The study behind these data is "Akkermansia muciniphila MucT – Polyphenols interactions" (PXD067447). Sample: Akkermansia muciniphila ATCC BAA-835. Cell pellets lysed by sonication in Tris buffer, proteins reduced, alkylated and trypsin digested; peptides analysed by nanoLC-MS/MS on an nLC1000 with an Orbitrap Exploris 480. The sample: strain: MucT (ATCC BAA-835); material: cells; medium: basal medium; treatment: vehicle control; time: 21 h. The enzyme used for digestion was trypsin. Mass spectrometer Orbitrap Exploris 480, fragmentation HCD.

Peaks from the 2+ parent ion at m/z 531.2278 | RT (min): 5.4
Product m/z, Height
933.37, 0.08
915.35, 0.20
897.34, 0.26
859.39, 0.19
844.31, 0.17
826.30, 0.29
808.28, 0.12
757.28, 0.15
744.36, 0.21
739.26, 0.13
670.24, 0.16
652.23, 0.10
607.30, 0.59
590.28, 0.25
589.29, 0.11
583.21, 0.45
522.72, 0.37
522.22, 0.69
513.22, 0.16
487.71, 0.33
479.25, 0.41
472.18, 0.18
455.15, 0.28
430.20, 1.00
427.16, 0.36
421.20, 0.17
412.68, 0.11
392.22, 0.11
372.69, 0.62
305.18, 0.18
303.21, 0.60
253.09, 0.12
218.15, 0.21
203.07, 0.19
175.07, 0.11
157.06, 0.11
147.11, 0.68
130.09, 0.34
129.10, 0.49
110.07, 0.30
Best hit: SDDHQSSSAK, confident, 99%
PTMs: none
Molecular formula: C40H64N14O20
Cleavages seen: 9 of 9
Protein: Uncharacterized protein (Amuc_0513, B2UNY1)
Cleavage: one end was not made by the enzyme
Annotated peaks: immonium H at 110.07, y1-H2O+ at 129.10, y1-NH3+ at 130.09, y1+ at 147.11, a2+ at 175.07, b2+ at 203.07, y2+ at 218.15, DH internal at 253.09, y3+ at 305.18, y7++ at 372.69, y4+ at 392.22, y8-H2O++ at 421.20, a4+ at 427.16, y8++ at 430.20, b4+ at 455.15, y5+ at 479.25, y9++ at 487.71, precursor-H2O++ at 522.22, precursor-NH3++ at 522.72, b5+ at 583.21, y6-H2O+ at 589.29, y6-NH3+ at 590.28, y6+ at 607.30, b6-H2O+ at 652.23, b6+ at 670.24, b7-H2O+ at 739.26, y7+ at 744.36, b7+ at 757.28, b8-H2O+ at 826.30, b8+ at 844.31, y8+ at 859.39, b9-H2O+ at 897.34, b9+ at 915.35